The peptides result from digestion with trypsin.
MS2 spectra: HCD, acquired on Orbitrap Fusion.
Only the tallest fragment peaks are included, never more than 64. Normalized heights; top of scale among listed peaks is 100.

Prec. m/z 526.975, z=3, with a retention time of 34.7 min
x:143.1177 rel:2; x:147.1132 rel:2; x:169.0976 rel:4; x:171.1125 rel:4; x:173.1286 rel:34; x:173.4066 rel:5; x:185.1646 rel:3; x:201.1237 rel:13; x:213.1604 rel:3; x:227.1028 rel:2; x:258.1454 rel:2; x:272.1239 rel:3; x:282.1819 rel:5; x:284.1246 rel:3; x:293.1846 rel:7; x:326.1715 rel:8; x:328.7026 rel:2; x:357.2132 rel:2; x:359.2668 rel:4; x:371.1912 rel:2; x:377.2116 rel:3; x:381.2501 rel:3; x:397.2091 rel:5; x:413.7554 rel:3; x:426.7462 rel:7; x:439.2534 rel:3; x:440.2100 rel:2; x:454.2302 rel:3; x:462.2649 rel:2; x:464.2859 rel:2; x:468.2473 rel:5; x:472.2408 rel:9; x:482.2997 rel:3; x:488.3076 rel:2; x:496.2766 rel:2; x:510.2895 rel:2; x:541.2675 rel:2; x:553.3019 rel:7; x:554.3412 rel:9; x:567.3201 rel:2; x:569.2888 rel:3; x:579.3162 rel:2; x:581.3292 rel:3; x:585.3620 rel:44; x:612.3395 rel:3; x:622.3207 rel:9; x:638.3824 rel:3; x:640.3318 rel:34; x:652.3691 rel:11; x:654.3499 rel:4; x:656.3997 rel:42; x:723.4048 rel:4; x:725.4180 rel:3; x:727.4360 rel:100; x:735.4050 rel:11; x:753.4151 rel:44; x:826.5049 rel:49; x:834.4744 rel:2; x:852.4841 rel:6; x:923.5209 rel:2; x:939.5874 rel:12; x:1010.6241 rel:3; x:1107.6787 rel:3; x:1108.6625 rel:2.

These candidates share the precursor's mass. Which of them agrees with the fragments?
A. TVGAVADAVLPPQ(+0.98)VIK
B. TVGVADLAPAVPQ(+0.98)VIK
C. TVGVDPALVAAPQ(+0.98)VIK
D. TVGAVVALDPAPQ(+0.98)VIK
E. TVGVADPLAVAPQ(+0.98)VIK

C, TVGVDPALVAAPQ(+0.98)VIK. Matches among the b and y ions: 7 for A, 8 for B, 23 for C, 10 for D and 16 for E.

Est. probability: 98%
Identified fragments: y_7 727.4360; y_8 826.5049; b_8 753.4151; y_5 585.3620; y_6 656.3997; b_7 640.3318; a_2 173.1286; b_2 201.1237; y_9 939.5874; b_8-H2O 735.4050; b_5 472.2408; b_7-H2O 622.3207; y_11++ 554.3412; internal-PQ(+0.98)V 326.1715; y_5++ 293.1846; b_9 852.4841; internal-PAL 282.1819; internal-DPAL 397.2091; internal-PA 169.0976; y_3 359.2668; internal-VA 171.1125; y_8++ 413.7554; a_8 725.4180; internal-LV 213.1604; b_5-H2O 454.2302; internal-LV-CO 185.1646; internal-PQ(+0.98)VI 439.2534; y_11 1107.6787; internal-PALV 381.2501; y_10 1010.6241; internal-DPA 284.1246; internal-GVD 272.1239; a_7 612.3395; b_6 569.2888; b_3 258.1454; internal-PQ(+0.98) 227.1028; y_6++ 328.7026; b_10 923.5209; internal-VGVD 371.1912; internal-VA-CO 143.1177; y_1 147.1132; b_9-H2O 834.4744; b_4 357.2132; y_4 488.3076